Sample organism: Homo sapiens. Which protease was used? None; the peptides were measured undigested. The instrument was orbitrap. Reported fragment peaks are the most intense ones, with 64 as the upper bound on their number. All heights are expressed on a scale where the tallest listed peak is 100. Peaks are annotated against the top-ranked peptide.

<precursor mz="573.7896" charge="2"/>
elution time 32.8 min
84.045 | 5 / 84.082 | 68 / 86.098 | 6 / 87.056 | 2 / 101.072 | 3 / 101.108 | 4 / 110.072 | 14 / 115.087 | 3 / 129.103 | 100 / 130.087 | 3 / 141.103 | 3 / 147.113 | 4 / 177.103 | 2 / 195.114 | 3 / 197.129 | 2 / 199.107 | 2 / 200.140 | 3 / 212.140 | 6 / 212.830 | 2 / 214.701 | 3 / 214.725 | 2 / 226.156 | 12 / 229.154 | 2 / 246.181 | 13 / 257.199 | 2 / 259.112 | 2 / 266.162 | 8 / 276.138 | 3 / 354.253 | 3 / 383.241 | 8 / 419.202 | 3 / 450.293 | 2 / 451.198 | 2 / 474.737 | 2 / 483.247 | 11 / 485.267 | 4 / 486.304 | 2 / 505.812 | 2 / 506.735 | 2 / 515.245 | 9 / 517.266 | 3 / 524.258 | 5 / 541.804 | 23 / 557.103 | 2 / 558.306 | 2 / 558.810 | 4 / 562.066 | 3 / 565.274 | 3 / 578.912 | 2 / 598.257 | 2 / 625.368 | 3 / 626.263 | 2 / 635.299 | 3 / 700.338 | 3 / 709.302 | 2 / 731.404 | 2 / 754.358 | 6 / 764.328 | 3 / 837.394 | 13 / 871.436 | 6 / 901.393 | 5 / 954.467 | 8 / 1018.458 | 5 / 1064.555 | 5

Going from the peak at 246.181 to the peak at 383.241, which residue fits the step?
The observed gap, 137.060, agrees with the residue mass of histidine (H), 137.059.

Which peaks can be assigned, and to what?
246.18 (y2); 383.24 (y3); 625.37 (y5); 871.44 (y7); 1018.46 (y8); 276.14 (b2); 635.30 (b5); 764.33 (b6); 901.39 (b7); 451.20 (b7²⁺); 515.25 (b8²⁺); 229.15 (y2-NH3); 954.47 (y8-CH4SO); 212.14 (b2-CH4SO); 259.11 (b2-NH3); 700.34 (b6-CH4SO); 837.39 (b7-CH4SO); 506.74 (b8-NH3²⁺); 101.11 (a1); 565.27 (p-NH3²⁺); 84.05 (E-H2O immonium); 84.08 (K-NH3 immonium); 86.10 (L/I immonium); 110.07 (H immonium)

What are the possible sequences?
1) KM(ox)MDLEHKV	very high, 99%